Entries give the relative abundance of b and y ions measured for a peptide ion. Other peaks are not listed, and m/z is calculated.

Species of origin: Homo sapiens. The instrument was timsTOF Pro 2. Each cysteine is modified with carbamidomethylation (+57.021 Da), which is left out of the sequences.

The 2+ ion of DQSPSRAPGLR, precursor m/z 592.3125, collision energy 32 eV
-----
> 345.224 : 35.0 <y3+>
> 428.178 : 46.7 <b4+>
> 442.277 : 38.3 <y4+>
> 513.314 : 88.3 <y5+>
> 671.311 : 21.7 <b6+>
> 742.348 : 100.0 <b7+>
> 756.448 : 51.7 <y7+>
> 1009.506 : 18.3 <b10+>
-----

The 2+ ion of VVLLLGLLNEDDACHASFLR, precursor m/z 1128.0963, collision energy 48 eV
-----
> 312.228 : 100.0 <b3+>
> 425.312 : 35.1 <b4+>
> 538.396 : 33.8 <b5+>
> 593.341 : 44.2 <y5+>
> 595.418 : 13.0 <b6+>
> 708.502 : 58.4 <b7+>
> 730.399 : 62.4 <y6+>
> 821.586 : 19.5 <b8+>
> 961.467 : 27.3 <y8+>
> 1064.671 : 35.1 <b10+>
> 1076.494 : 13.0 <y9+>
> 1191.521 : 13.0 <y10+>
> 1320.564 : 13.0 <y11+>
> 1434.607 : 14.3 <y12+>
> 1547.691 : 36.4 <y13+>
-----

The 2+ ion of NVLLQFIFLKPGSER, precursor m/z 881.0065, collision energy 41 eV
-----
> 327.203 : 46.9 <b3+>
> 440.287 : 55.2 <b4+>
> 545.268 : 24.0 <y5+>
> 568.345 : 25.0 <b5+>
> 673.363 : 66.7 <y6+>
> 715.414 : 28.1 <b6+>
> 786.447 : 10.4 <y7+>
> 933.515 : 100.0 <y8+>
> 1046.599 : 24.0 <y9+>
> 1193.668 : 12.5 <y10+>
> 1321.726 : 12.5 <y11+>
> 1434.810 : 25.0 <y12+>
-----

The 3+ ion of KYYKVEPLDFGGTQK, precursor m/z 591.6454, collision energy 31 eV
-----
> 292.166 : 40.9 <b2+>
> 433.241 : 19.0 <y4+>
> 454.747 : 47.6 <b7++>
> 455.229 : 53.3 <b3+>
> 481.751 : 86.7 <y9++>
> 490.262 : 62.8 <y5+>
> 511.289 : 100.0 <b8++>
> 568.803 : 22.9 <b9++>
> 583.324 : 58.1 <b4+>
> 637.330 : 88.6 <y6+>
> 659.854 : 16.2 <y12++>
> 682.392 : 22.9 <b5+>
> 699.359 : 77.1 <b12++>
> 741.385 : 20.9 <y13++>
> 752.357 : 43.8 <y7+>
> 811.435 : 56.2 <b6+>
> 865.441 : 59.0 <y8+>
> 908.488 : 9.5 <b7+>
> 962.494 : 23.8 <y9+>
> 1091.537 : 55.2 <y10+>
> 1136.599 : 41.9 <b9+>
> 1190.605 : 20.0 <y11+>
-----

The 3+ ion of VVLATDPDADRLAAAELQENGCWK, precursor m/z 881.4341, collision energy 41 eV
-----
> 312.228 : 100.0 <b3+>
> 333.192 : 42.3 <y2+>
> 383.265 : 91.0 <b4+>
> 461.198 : 53.9 <y7++>
> 484.313 : 87.2 <b5+>
> 493.223 : 85.9 <y3+>
> 517.740 : 29.5 <y8++>
> 550.244 : 14.1 <y4+>
> 599.340 : 28.2 <b6+>
> 633.838 : 66.7 <b12++>
> 653.298 : 64.1 <y11++>
> 664.287 : 34.6 <y5+>
> 669.357 : 93.6 <b13++>
> 740.394 : 80.8 <b15++>
> 793.330 : 78.2 <y6+>
> 880.923 : 52.6 <y15++>
> 916.441 : 51.3 <y16++>
> 921.388 : 14.1 <y7+>
> 973.955 : 48.7 <y17++>
> 990.008 : 62.8 <b19++>
> 1022.481 : 93.6 <y18++>
> 1034.472 : 50.0 <y8+>
> 1079.995 : 29.5 <y19++>
> 1130.519 : 46.1 <y20++>
> 1163.515 : 42.3 <y9+>
> 1166.037 : 88.5 <y21++>
> 1222.579 : 76.9 <y22++>
> 1234.552 : 100.0 <y10+>
> 1305.589 : 12.8 <y11+>
> 1376.626 : 33.3 <y12+>
-----

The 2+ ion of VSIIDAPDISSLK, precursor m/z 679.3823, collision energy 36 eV
-----
> 260.197 : 37.5 <y2+>
> 300.192 : 72.1 <b3+>
> 347.229 : 60.6 <y3+>
> 413.276 : 47.1 <b4+>
> 434.261 : 65.4 <y4+>
> 528.303 : 10.6 <b5+>
> 547.345 : 39.4 <y5+>
> 599.340 : 26.9 <b6+>
> 662.372 : 24.0 <y6+>
> 759.425 : 75.0 <y7+>
> 830.462 : 100.0 <y8+>
> 945.489 : 71.1 <y9+>
> 1058.573 : 66.4 <y10+>
> 1171.657 : 30.8 <y11+>
-----

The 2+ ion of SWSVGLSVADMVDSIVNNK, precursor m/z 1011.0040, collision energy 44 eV
-----
> 474.267 : 63.1 <y4+>
> 517.241 : 65.8 <b5+>
> 630.325 : 73.7 <b6+>
> 674.383 : 100.0 <y6+>
> 888.479 : 71.0 <y8+>
> 1205.583 : 31.6 <y11+>
> 1391.683 : 57.9 <y13+>
> 1504.768 : 26.3 <y14+>
-----